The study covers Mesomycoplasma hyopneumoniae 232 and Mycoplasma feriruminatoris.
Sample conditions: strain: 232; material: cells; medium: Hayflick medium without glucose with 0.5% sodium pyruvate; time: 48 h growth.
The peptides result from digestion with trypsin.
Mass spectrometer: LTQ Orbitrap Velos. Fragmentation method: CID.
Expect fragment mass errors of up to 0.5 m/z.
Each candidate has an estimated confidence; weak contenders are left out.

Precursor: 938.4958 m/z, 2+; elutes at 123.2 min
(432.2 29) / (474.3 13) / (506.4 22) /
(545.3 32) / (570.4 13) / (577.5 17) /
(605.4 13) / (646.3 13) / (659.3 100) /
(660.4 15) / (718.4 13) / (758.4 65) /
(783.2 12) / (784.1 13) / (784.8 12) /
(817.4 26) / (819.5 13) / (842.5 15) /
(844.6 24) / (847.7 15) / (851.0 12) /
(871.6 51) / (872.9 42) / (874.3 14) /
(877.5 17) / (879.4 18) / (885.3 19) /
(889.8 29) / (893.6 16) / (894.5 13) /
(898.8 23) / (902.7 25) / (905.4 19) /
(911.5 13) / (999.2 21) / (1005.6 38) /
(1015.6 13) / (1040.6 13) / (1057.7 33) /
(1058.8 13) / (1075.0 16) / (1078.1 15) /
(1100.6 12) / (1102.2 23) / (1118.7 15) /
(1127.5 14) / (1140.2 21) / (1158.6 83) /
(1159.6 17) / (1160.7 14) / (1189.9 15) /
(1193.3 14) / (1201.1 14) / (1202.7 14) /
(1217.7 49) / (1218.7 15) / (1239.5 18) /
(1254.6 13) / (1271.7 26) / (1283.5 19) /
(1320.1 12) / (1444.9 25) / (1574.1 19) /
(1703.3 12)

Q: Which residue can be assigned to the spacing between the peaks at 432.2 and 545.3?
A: With a residue mass of 113.1, leucine or isoleucine (L/I) matches the gap of 113.1.

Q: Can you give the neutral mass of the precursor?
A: Evaluating 2 × (m/z − 1.00728) gives 1874.977 Da.

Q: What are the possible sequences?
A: NIYDVITEGLVNLEQR
Probability correct: 0.99

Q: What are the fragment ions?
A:
y3+ 432.2
b4+ 506.4
y4+ 545.3
b5+ 605.4
y5+ 659.3
y5+ isotope 660.4
b6+ 718.4
y6+ 758.4
b7+ 819.5
y7+ 871.6
y8-NH3+ 911.5
b9+ 1005.6
y9-NH3+ 1040.6
y9+ 1057.7
y9+ isotope 1058.8
b10-H2O+ 1100.6
b10+ 1118.7
y10+ 1158.6
y10+ isotope 1159.6
b11+ 1217.7
b11+ isotope 1218.7
y11-NH3+ 1254.6
y11+ 1271.7
b13+ 1444.9

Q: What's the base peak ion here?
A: m/z 659.3 corresponds to y5+, i.e. the last 5 residues (NLEQR), charge 1+.

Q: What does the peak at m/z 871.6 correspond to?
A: At m/z 871.6 the ion is y7+, which denotes the last 7 residues (LVNLEQR), charge 1+.

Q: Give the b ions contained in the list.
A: b4, b5, b6, b7, b9, b10, b11 and b13.